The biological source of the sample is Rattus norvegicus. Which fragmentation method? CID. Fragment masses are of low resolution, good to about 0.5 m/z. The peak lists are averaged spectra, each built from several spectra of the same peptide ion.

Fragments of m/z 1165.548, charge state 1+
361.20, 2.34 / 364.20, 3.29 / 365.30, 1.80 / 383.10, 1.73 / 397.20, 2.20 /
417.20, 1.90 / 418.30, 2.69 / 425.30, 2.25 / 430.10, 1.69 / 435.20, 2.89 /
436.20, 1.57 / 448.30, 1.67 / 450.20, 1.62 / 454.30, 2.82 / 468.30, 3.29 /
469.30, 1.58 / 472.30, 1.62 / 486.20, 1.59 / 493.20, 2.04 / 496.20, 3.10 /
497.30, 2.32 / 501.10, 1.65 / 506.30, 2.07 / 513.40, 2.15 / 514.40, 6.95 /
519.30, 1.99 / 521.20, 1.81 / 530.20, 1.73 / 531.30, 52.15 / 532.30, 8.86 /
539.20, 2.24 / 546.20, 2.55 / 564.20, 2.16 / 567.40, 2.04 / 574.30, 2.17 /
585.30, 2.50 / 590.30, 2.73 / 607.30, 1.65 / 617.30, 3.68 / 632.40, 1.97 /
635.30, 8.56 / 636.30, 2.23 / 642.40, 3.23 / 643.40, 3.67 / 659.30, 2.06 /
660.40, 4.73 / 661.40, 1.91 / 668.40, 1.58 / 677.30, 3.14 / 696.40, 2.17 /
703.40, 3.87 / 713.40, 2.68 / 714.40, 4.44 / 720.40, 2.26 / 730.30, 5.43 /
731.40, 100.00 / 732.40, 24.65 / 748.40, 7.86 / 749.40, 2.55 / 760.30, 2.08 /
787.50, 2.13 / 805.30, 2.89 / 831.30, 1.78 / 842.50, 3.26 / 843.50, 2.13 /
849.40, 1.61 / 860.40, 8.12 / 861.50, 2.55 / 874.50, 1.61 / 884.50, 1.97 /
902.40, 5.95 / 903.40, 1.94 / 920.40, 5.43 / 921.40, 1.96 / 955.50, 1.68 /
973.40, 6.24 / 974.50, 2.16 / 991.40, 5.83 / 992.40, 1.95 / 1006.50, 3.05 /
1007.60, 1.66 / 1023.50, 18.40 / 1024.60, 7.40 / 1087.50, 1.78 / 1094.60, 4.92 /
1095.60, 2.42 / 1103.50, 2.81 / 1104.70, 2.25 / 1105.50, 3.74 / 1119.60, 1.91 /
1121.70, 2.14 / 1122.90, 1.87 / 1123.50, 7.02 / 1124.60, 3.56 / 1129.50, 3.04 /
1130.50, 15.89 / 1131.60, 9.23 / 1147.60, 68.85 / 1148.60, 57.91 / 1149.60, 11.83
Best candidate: AAYEAELGDAR 0.99
Modifications: none | Chemical formula: C49H76N14O19 | Calculated monoisotopic mass: 1164.5411 Da | Backbone bonds with an ion: 4 of 10 | Source protein: Prelamin-A/C (Lmna, P48679) | Protein's organism: Rattus norvegicus | Stretches of unproven order: A5-E6, L7-R11
Peak assignments: y5 531.30, y7 731.40, y8 860.40, y9 1023.50, b6 635.30, parent-H2O 1147.60, y5 13C 532.30, b6 13C 636.30, y7 13C 732.40, y8 13C 861.50, y9 13C 1024.60